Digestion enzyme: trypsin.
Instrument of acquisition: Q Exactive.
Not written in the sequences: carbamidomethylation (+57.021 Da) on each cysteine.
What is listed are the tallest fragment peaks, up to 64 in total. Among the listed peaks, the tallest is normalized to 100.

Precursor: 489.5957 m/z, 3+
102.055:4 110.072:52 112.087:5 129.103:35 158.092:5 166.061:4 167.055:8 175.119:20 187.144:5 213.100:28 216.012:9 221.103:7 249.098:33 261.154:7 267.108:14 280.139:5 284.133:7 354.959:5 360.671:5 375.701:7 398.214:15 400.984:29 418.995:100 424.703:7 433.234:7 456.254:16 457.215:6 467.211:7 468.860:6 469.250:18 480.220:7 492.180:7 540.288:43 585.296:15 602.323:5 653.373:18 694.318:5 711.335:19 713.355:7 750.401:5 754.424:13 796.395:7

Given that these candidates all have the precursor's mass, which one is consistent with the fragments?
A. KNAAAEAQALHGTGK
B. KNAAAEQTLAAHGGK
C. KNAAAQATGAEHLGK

Chosen: B (KNAAAEQTLAAHGGK). Ion types: b and y; matched: 2 for A, 9 for B and 1 for C.

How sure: confident, 99%
Explained peaks:
immonium E	102.055
immonium H	110.072
y1-H2O+	129.103
y3+	261.154
int(AAH)	280.139
y4+	398.214
y9-NH3++	433.234
b5+	456.254
y5+	469.250
y6+	540.288
b6+	585.296
y7+	653.373
b7+	713.355
y8+	754.424
b8-H2O+	796.395